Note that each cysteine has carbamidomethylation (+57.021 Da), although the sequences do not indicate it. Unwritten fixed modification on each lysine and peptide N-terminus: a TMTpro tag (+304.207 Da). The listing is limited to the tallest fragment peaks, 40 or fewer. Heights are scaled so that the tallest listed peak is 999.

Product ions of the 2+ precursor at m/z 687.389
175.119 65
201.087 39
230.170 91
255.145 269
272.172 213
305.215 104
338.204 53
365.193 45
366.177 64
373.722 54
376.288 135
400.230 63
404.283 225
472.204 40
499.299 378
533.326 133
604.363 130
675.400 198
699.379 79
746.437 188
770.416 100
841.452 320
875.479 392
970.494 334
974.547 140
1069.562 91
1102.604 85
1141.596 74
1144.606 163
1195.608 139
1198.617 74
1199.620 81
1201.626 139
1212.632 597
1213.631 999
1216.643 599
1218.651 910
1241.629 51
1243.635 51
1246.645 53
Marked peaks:
m/z 875.479: b(6)+
m/z 499.299: y(4)+
m/z 970.494: y(9)+
m/z 841.452: y(8)+
m/z 255.145: y(2)-NH3+
m/z 404.283: b(1)+
m/z 272.172: y(2)+
m/z 675.400: b(4)+
m/z 746.437: b(5)+
m/z 974.547: b(7)+
m/z 376.288: a(1)+
m/z 533.326: b(2)+
m/z 604.363: b(3)+
m/z 305.215: intact tag
m/z 770.416: y(7)+
m/z 1102.604: b(8)+
m/z 699.379: y(6)+
m/z 175.119: y(1)+
m/z 400.230: y(3)+
m/z 201.087: EA internal
Potential peptides:
- VEAAAEVQPR [99%]
Chemical formula: C53[13C]7H101N15[15N]2O19; Monoisotopic mass: 1372.7635 Da; Explained intensity: 45%; Cleavages seen: 9 of 9; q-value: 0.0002; From protein: Centrosomal protein of 170 kDa (Cep170, Q6A065); Protein's organism: Mus musculus; Order not shown by the fragments: none

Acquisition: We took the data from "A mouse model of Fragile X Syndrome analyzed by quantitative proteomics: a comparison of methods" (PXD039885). The sample was sourced from Mus musculus. The study compares seven quantitative proteomics strategies (label-free DDA, BoxCar, DIA, and several TMTpro methods including MS2, SPS-MS3, real-time search and complementary ion quantification) on cerebellum from wild type and Fmr1 knockout mice, a model of Fragile X Syndrome. Four biological replicates per genotype, each pooled from three mice, were prepared. In TMT runs all samples of both genotypes are multiplexed in one run. Recorded for this sample: material: cerebellum; tmt mix: wild type and Fmr1 knockout. Digested with trypsin. Instrument used: Orbitrap Eclipse. Fragmentation used: HCD.